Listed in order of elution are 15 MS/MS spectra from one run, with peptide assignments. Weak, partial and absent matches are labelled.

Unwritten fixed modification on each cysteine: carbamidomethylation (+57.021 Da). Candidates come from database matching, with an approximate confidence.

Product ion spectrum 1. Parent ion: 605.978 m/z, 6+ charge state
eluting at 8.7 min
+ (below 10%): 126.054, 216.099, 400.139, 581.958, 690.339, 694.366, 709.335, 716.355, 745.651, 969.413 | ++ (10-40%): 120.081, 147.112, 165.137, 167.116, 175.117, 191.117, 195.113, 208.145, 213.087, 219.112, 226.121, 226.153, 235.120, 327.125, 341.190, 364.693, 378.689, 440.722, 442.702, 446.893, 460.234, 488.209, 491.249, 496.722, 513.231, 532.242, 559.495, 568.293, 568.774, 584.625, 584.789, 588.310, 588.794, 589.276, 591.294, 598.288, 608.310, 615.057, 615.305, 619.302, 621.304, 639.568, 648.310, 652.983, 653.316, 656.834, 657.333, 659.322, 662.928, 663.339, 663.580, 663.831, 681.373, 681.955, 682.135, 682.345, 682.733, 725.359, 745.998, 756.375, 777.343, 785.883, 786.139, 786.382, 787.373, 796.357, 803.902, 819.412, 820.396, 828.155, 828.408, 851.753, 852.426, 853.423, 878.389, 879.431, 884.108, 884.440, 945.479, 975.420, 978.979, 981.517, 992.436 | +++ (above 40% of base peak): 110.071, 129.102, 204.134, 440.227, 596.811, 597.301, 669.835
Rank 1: KPPPAPQQHPPPPAPHPQQQHPPQHPQNQAHGK
Match probability: 90%
Interpreted peaks:
- 147.112: y1
- 204.134: y2
- 341.190: y3
- 879.431: y8
- 440.227: y8++
- 621.304: y11++
- 669.835: y12++
- 446.893: y12+++
- 978.979: y17++
- 652.983: y17+++
- 819.412: y22+++
- 851.753: y23+++
- 884.108: y24+++
- 584.625: y32^6
- 226.153: b2
- 981.517: b9
- 588.310: b11++
- 129.102: y1-H2O
- 208.145: b2-H2O
- 659.322: internal PAPQQH
- 110.071: imm H
- 584.789: y32^6 iso1
- 653.316: y17+++ iso1

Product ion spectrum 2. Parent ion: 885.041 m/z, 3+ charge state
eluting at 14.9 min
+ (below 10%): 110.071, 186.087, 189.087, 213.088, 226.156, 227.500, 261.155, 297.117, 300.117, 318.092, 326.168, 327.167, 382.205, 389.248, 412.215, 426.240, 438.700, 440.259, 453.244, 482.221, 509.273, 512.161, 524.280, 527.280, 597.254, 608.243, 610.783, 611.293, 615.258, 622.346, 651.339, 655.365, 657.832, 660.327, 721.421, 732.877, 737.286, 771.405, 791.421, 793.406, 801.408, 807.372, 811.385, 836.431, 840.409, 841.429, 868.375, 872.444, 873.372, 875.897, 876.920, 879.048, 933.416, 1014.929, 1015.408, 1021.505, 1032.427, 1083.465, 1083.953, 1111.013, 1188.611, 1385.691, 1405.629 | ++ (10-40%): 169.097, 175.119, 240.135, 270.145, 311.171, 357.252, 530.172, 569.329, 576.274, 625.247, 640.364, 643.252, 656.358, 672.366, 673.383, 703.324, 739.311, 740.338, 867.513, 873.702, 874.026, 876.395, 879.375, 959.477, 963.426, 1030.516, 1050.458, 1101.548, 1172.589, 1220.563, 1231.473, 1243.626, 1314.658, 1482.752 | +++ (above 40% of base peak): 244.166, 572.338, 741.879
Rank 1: QGQSSHYDETDGQGLSSHYGQTDR
Match probability: 99%
Interpreted peaks:
- 175.119: y1
- 576.274: y5
- 876.395: y7
- 438.700: y7++
- 963.426: y8
- 482.221: y8++
- 1050.458: y9
- 1220.563: y11
- 610.783: y11++
- 703.324: y13++
- 1014.929: y18++
- 1083.465: y19++
- 186.087: b2
- 297.117: b3-NH3
- 608.243: b6-NH3
- 110.071: imm H

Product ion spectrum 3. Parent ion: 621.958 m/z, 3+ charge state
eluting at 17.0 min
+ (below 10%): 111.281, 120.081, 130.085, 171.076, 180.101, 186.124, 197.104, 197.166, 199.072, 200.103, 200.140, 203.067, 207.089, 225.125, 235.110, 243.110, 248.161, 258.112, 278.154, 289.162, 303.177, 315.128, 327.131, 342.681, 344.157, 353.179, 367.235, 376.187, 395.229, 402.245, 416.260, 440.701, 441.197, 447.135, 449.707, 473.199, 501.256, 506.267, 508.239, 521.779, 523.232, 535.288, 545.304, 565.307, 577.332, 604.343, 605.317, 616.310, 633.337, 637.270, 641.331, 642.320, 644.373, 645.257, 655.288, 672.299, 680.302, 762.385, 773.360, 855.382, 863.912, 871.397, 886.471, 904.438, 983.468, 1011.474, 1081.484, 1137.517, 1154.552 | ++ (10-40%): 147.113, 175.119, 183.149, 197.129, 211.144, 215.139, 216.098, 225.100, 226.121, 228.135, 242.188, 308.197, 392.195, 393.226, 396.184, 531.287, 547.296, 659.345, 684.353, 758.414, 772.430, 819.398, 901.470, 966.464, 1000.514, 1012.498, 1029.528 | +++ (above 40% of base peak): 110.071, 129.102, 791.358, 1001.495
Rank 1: HSTGGTNKDFGEGAINMK
Match probability: 99%
Interpreted peaks:
- 147.113: y1
- 278.154: y2
- 392.195: y3
- 633.337: y6
- 762.385: y7
- 819.398: y8
- 966.464: y9
- 1081.484: y10
- 863.912: y17++
- 225.100: b2
- 655.288: b7
- 449.707: b9++
- 523.232: b10++
- 680.302: b14++
- 129.102: y1-H2O
- 130.085: y1-NH3
- 616.310: y6-NH3
- 855.382: y17-NH3++
- 207.089: b2-H2O
- 637.270: b7-H2O
- 440.701: b9-H2O++
- 441.197: b9-NH3++
- 197.104: a2
- 110.071: imm H
- 120.081: imm F

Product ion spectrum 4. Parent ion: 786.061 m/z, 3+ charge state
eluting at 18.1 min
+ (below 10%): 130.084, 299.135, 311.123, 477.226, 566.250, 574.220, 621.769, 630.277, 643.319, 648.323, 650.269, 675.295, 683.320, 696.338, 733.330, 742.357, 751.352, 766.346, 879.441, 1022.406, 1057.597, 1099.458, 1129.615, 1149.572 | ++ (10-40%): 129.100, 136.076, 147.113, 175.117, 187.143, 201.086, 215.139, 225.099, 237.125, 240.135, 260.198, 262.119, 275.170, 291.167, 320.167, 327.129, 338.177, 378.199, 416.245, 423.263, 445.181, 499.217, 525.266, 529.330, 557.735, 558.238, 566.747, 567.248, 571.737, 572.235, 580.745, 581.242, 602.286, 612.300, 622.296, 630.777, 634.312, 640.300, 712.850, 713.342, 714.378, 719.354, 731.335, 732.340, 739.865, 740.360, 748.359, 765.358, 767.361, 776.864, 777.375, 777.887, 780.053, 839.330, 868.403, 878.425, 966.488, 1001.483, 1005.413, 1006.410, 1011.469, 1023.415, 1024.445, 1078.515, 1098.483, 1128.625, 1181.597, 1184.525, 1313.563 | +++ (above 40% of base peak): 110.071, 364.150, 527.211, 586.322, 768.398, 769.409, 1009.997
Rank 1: LSHSGSQRPEQTGLLMGSASGGAK
Match probability: 90%
Interpreted peaks:
- 147.113: y1
- 275.170: y3
- 634.312: y8
- 765.358: y9
- 878.425: y10
- 1149.572: y13
- 966.488: y20++
- 1009.997: y21++
- 1078.515: y22++
- 719.354: y22+++
- 748.359: y23+++
- 338.177: b3
- 683.320: b13++
- 739.865: b14++
- 129.100: y1-H2O
- 130.084: y1-NH3
- 237.125: y6-NH3++
- 1001.483: y21-NH3++
- 320.167: b3-H2O
- 780.053: prec-H2O+++
- 110.071: imm H

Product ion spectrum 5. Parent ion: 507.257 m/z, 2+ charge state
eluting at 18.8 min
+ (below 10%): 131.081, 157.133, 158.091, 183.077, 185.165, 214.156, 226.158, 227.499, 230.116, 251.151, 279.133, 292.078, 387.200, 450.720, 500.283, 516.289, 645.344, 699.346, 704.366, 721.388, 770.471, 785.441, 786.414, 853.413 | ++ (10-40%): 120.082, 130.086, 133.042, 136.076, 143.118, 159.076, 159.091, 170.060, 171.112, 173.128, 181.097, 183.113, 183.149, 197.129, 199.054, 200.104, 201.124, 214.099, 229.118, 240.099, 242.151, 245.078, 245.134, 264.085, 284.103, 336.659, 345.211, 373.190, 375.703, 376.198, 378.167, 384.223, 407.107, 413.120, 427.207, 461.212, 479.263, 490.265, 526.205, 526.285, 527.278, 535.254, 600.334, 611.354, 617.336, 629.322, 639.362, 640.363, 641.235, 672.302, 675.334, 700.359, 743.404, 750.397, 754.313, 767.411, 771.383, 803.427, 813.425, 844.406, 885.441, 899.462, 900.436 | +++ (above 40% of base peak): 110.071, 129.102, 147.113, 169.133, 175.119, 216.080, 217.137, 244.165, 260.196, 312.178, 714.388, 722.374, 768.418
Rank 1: LDIHCDLK
Match probability: 99%
Interpreted peaks:
- 147.113: y1
- 260.196: y2
- 535.254: y4
- 672.302: y5
- 336.659: y5++
- 900.436: y7
- 450.720: y7++
- 229.118: b2
- 479.263: b4
- 754.313: b6
- 129.102: y1-H2O
- 130.086: y1-NH3
- 201.124: a2
- 110.071: imm H
- 133.042: imm C(cam)

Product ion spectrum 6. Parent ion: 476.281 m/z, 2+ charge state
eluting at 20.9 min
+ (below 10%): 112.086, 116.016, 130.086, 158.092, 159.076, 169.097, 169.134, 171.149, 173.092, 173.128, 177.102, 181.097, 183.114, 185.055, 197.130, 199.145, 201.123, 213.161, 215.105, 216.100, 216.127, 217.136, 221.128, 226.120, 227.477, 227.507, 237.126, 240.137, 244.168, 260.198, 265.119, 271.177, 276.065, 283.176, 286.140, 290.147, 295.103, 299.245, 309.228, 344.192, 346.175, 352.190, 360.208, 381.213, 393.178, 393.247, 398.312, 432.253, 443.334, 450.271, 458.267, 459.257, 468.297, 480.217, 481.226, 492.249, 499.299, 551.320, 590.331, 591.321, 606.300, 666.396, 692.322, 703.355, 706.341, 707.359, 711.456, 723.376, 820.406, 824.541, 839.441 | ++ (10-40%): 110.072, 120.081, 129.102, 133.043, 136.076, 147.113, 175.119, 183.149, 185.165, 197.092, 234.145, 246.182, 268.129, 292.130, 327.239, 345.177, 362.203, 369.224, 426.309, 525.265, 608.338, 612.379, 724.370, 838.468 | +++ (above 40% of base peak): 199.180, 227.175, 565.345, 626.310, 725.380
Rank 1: LLVTYQSK
Match probability: 99%
Interpreted peaks:
- 147.113: y1
- 234.145: y2
- 362.203: y3
- 525.265: y4
- 626.310: y5
- 725.380: y6
- 838.468: y7
- 227.175: b2
- 129.102: y1-H2O
- 130.086: y1-NH3
- 344.192: y3-H2O
- 345.177: y3-NH3
- 199.180: a2
- 393.178: internal TYQ
- 136.076: imm Y

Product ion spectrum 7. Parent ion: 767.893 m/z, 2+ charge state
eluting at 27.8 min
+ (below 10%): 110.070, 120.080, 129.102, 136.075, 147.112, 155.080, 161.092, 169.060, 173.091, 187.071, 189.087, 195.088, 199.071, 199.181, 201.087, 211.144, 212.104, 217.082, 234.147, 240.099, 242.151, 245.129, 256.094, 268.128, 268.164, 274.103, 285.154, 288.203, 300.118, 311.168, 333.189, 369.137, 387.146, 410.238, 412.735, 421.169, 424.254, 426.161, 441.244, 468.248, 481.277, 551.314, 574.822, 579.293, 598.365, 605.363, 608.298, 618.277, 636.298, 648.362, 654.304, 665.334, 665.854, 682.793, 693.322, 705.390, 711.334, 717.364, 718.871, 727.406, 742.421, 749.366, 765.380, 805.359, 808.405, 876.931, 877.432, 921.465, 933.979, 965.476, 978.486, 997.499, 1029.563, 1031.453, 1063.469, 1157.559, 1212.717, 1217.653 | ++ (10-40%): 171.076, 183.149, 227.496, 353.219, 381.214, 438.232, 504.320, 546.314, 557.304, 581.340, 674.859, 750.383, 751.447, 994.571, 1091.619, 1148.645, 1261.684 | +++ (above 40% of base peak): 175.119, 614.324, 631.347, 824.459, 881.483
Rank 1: TSESTSSLHTPFLK
Match probability: 90%
Interpreted peaks:
- 147.112: y1
- 504.320: y4
- 605.363: y5
- 742.421: y6
- 1029.563: y9
- 1217.653: y11
- 717.364: y13++
- 189.087: b2
- 1031.453: b10
- 129.102: y1-H2O
- 557.304: y10-NH3++
- 665.334: y12-NH3++
- 171.076: b2-H2O
- 300.118: b3-H2O
- 387.146: b4-H2O
- 161.092: a2
- 110.070: imm H
- 120.080: imm F

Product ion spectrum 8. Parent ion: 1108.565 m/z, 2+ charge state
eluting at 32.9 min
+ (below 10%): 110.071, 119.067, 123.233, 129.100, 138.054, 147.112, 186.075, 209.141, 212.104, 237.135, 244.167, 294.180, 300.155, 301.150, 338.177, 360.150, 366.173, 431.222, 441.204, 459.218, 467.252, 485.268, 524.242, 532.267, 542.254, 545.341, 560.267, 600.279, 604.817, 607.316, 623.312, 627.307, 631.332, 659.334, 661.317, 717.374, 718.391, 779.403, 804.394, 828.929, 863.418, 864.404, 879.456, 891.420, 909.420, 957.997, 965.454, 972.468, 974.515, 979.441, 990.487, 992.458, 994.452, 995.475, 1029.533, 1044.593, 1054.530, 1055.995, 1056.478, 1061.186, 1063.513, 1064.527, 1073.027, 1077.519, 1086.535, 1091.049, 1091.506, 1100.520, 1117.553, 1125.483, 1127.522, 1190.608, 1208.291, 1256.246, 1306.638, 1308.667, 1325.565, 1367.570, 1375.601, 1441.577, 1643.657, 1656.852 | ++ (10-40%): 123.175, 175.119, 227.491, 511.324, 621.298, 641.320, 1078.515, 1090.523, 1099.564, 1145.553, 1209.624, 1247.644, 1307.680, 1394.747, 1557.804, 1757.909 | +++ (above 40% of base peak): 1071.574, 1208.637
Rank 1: ASGSGVTVYSVHPGTVNSELVR
Match probability: 99%
Interpreted peaks:
- 175.119: y1
- 974.515: y9
- 1071.574: y10
- 1208.637: y11
- 604.817: y11++
- 1394.747: y13
- 1557.804: y14
- 779.403: y14++
- 1656.852: y15
- 828.929: y15++
- 1757.909: y16
- 879.456: y16++
- 1029.533: y20++
- 360.150: b5
- 459.218: b6
- 560.267: b7
- 659.334: b8
- 909.420: b10
- 1145.553: b12
- 1190.608: y11-H2O
- 1064.527: y21-NH3++
- 441.204: b6-H2O
- 542.254: b7-H2O
- 641.320: b8-H2O
- 804.394: b9-H2O
- 891.420: b10-H2O
- 990.487: b11-H2O
- 431.222: a6
- 532.267: a7
- 1117.553: a12
- 1099.564: prec-H2O++
- 209.141: internal VH-CO
- 237.135: internal VH
- 301.150: internal VNS
- 110.071: imm H

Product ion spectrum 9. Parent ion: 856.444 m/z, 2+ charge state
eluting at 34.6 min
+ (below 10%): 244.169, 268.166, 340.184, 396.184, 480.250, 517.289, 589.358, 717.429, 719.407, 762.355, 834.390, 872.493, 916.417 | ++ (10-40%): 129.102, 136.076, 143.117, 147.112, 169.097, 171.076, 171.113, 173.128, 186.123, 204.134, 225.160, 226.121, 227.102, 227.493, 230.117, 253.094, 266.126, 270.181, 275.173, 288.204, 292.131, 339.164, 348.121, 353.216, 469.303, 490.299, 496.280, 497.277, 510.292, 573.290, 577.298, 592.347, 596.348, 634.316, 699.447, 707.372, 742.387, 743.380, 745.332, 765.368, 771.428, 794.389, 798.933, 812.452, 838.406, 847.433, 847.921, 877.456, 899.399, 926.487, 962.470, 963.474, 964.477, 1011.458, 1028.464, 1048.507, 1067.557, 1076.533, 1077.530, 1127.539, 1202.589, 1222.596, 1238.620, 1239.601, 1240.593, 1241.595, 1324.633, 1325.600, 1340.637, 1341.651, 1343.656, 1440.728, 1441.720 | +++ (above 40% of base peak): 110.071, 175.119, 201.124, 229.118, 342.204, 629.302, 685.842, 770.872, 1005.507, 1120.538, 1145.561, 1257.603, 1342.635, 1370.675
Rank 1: DLLLHDQCQVTTLR
Match probability: 99%
Interpreted peaks:
- 175.119: y1
- 288.204: y2
- 490.299: y4
- 589.358: y5
- 717.429: y6
- 877.456: y7
- 1005.507: y8
- 1120.538: y9
- 1257.603: y10
- 629.302: y10++
- 1370.675: y11
- 685.842: y11++
- 742.387: y12++
- 798.933: y13++
- 229.118: b2
- 342.204: b3
- 592.347: b5
- 707.372: b6
- 1222.596: b10
- 1239.601: y10-H2O
- 1240.593: y10-NH3
- 201.124: a2
- 847.433: prec-H2O++
- 847.921: prec-NH3++
- 253.094: internal HD
- 110.071: imm H
- 1241.595: y10-NH3 iso1

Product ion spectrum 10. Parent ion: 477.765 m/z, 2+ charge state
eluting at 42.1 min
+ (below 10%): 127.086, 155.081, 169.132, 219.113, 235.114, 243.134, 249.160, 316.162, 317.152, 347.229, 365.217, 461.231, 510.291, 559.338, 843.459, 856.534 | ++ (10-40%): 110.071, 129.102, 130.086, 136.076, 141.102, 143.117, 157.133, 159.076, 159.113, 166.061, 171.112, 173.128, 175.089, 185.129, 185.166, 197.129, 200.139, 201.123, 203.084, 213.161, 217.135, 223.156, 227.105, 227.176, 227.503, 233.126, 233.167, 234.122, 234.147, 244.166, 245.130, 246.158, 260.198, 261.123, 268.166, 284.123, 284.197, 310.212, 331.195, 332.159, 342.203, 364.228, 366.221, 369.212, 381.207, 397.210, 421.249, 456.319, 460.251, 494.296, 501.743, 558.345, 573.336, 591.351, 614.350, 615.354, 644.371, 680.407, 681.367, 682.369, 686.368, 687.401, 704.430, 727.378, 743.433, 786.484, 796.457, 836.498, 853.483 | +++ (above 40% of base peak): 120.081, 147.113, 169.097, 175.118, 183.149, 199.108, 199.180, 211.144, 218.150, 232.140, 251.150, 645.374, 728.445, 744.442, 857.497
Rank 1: PEGLALQAR
Match probability: 30%
Could also be: EPGLALQAR - 15%
These differ by one swap of neighbours.
Interpreted peaks for the leading candidate:
- 175.118: y1
- 246.158: y2
- 558.345: y5
- 728.445: y7
- 857.497: y8
- 227.105: b2
- 284.123: b3
- 397.210: b4
- 199.108: a2

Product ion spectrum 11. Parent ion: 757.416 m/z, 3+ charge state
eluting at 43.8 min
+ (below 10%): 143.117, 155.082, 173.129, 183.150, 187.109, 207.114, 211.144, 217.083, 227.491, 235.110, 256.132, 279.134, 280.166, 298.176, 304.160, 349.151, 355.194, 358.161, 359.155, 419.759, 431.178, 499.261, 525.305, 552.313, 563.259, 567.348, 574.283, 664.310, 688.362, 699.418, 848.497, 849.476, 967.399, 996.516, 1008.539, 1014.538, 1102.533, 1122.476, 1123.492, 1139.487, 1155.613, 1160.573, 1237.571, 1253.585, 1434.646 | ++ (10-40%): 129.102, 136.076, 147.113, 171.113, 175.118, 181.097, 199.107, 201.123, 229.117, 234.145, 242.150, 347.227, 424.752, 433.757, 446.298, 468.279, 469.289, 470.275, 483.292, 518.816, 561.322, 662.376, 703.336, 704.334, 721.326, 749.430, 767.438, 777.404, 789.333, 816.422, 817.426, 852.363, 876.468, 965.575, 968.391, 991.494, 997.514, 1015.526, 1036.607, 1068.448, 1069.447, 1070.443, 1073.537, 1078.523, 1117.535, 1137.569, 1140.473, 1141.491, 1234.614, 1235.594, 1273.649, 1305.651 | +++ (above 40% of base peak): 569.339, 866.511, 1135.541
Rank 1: KQNVVPTVVAVGSDVDTDVLSK
Match probability: 99%
Interpreted peaks:
- 147.113: y1
- 234.145: y2
- 347.227: y3
- 446.298: y4
- 561.322: y5
- 662.376: y6
- 777.404: y7
- 876.468: y8
- 991.494: y9
- 1078.523: y10
- 1135.541: y11
- 1234.614: y12
- 1305.651: y13
- 470.275: b4
- 569.339: b5
- 767.438: b7
- 866.511: b8
- 433.757: b8++
- 965.575: b9
- 483.292: b9++
- 1036.607: b10
- 518.816: b10++
- 129.102: y1-H2O
- 1117.535: y11-H2O
- 552.313: b5-NH3
- 749.430: b7-H2O
- 848.497: b8-H2O
- 849.476: b8-NH3
- 424.752: b8-H2O++
- 143.117: internal VA-CO
- 171.113: internal VA
- 173.129: internal TV-CO
- 181.097: internal PT-H2O
- 199.107: internal PT
- 201.123: internal TV
- 217.083: internal DT
- 280.166: internal VPT-H2O
- 298.176: internal VPT
- 359.155: internal VGSD
- 431.178: internal DVDT
- 468.279: internal PTVVA
- 567.348: internal PTVVAV

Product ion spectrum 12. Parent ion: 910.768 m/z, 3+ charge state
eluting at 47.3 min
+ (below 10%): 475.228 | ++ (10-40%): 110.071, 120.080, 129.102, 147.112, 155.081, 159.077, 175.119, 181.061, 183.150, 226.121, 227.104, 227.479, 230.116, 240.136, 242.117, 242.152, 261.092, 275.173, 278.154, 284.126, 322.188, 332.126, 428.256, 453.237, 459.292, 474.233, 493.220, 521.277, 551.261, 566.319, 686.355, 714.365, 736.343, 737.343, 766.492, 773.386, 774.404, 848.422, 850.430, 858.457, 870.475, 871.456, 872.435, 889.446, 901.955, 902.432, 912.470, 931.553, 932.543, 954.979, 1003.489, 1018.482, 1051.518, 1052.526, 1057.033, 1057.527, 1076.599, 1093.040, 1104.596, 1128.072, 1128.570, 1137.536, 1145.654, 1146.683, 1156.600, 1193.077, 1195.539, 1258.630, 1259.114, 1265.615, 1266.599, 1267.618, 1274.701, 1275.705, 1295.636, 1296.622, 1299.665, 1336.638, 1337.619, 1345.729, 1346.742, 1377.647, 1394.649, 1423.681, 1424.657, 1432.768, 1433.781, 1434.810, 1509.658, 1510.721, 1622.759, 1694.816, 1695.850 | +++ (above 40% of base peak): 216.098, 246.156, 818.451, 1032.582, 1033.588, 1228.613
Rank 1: SQMEAAGFTISGANHPICPVMLGDAR
Match probability: 90%
Interpreted peaks:
- 175.119: y1
- 246.156: y2
- 858.457: y8
- 1018.482: y9
- 1228.613: y11
- 1694.816: y16
- 954.979: y18++
- 1057.033: y20++
- 1128.072: y22++
- 216.098: b2
- 110.071: imm H
- 120.080: imm F
- 1057.527: y20++ iso1
- 1128.570: y22++ iso1

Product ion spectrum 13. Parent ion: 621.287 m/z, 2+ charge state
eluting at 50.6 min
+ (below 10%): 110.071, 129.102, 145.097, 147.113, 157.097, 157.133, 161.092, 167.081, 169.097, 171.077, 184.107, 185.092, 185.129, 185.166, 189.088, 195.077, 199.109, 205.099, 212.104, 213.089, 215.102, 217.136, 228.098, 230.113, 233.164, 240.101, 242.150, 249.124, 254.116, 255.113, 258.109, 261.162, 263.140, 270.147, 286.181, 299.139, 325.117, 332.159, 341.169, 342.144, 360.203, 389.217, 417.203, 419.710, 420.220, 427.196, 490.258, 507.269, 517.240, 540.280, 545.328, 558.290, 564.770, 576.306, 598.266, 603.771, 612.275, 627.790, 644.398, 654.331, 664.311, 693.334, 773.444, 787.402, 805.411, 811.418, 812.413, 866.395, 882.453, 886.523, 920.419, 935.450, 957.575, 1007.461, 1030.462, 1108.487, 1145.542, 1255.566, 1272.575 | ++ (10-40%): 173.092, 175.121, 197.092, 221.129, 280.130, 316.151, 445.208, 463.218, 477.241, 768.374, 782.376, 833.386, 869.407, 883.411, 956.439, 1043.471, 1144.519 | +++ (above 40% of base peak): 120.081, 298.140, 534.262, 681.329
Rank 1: NPFDNFFGQR
Match probability: 99%
Interpreted peaks:
- 175.121: y1
- 360.203: y3
- 507.269: y4
- 654.331: y5
- 768.374: y6
- 883.411: y7
- 1030.462: y8
- 212.104: b2
- 866.395: y7-NH3
- 195.077: b2-NH3
- 342.144: b3-NH3
- 184.107: a2
- 612.275: prec-H2O++
- 120.081: imm F

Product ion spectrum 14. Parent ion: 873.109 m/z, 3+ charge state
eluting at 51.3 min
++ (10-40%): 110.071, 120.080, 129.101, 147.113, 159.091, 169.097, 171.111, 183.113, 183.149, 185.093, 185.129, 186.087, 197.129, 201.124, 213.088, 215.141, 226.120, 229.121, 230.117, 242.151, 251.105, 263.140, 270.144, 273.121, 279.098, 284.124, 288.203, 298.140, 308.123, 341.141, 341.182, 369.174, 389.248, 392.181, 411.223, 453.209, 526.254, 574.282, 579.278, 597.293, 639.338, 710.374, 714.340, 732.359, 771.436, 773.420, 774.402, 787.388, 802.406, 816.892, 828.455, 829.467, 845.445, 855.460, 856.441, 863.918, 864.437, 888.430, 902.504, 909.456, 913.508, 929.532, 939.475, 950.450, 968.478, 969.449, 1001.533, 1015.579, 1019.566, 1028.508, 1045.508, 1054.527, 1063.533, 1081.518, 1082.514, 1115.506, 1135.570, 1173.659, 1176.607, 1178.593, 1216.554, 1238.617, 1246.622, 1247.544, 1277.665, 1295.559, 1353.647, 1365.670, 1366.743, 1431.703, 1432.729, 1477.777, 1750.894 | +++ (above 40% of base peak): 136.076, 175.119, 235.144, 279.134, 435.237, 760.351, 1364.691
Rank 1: YVSGYGLQSGQLSTLLYNTHPYR
Match probability: 99%
Interpreted peaks:
- 175.119: y1
- 435.237: y3
- 787.388: y6
- 950.450: y7
- 1063.533: y8
- 1176.607: y9
- 1277.665: y10
- 639.338: y10++
- 1364.691: y11
- 1477.777: y12
- 939.475: y16++
- 263.140: b2
- 1045.508: y8-H2O
- 235.144: a2
- 273.121: internal QSG
- 308.123: internal SGY
- 110.071: imm H
- 136.076: imm Y

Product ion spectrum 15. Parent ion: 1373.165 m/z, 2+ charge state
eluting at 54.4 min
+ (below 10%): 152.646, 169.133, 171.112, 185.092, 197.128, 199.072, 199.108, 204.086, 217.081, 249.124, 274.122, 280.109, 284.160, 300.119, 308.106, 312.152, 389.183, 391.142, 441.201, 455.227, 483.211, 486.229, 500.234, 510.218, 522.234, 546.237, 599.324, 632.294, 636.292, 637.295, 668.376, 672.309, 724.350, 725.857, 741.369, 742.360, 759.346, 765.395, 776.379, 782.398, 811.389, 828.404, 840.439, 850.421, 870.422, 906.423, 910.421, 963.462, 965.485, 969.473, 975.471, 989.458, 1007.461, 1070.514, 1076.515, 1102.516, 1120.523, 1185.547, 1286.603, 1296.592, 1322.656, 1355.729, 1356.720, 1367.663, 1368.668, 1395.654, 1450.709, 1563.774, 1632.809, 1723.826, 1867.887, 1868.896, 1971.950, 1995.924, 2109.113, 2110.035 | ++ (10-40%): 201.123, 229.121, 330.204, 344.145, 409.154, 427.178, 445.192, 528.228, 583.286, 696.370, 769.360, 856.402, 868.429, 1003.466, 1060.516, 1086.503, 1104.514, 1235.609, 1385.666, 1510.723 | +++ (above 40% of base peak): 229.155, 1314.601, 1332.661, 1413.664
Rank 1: DLDTTPVSSGFGHVPPPYQLCFTPL
Match probability: 99%
Interpreted peaks:
- 229.155: y2
- 330.204: y3
- 637.295: y5
- 1235.609: y10
- 1332.661: y11
- 229.121: b2
- 344.145: b3
- 445.192: b4
- 546.237: b5
- 742.360: b7
- 1120.523: b11
- 1314.601: b13
- 1413.664: b14
- 1510.723: b15
- 1867.887: b18
- 1995.924: b19
- 776.379: y13-NH3++
- 427.178: b4-H2O
- 528.228: b5-H2O
- 724.350: b7-H2O
- 811.389: b8-H2O
- 1102.516: b11-H2O
- 1296.592: b13-H2O
- 1395.654: b14-H2O
- 989.458: b19-H2O++
- 201.123: a2
- 1286.603: a13
- 1385.666: a14
- 169.133: internal PV-CO
- 171.112: internal TP-CO
- 197.128: internal PV
- 199.072: internal DT-H2O
- 199.108: internal TP
- 217.081: internal DT
- 249.124: internal FT
- 274.122: internal LC
- 280.109: internal CF-CO
- 284.160: internal PVS
- 308.106: internal CF
- 389.183: internal PYQ
- 391.142: internal CFT-H2O
- 409.154: internal CFT
- 455.227: internal PPPY
- 522.234: internal LCFT
- 583.286: internal PPPYQ
- 696.370: internal PPPYQL
- 759.346: internal PPYQLC
- 1868.896: b18 iso1

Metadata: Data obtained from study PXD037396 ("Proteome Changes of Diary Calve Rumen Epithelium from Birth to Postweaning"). The sample was obtained from Bos taurus. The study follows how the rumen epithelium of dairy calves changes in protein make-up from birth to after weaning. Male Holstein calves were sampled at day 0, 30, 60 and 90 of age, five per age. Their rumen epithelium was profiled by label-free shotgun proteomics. Conditions of this sample: strain: Holstein; material: rumen epithelium. The digesting enzyme was trypsin. MS/MS on Q Exactive HF, fragmentation by HCD.